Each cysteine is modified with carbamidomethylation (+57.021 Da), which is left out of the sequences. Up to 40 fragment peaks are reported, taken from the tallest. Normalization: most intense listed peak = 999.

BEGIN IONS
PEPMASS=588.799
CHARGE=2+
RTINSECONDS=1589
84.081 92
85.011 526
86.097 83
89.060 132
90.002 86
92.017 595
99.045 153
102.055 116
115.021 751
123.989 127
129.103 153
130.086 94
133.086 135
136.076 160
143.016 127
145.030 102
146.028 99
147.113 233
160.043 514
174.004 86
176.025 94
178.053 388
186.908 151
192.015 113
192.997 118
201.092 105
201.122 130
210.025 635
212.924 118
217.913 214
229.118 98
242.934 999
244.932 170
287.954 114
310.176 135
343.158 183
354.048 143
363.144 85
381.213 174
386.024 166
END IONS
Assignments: 84.08 K-NH3 immonium; 86.10 L/I immonium; 102.06 E immonium; 129.10 y1-H2O; 130.09 y1-NH3; 136.08 Y immonium; 147.11 y1; 310.18 y2; 381.21 y3
Rank 1: [-18.0106]-EAAENSLVAYK (confidence 35%)
Observed mass: 1175.583 Da

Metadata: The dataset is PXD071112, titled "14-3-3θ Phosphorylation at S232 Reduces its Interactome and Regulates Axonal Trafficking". Sample organism: Mus musculus. Digest: trypsin. Acquired on LTQ Orbitrap Velos with HCD.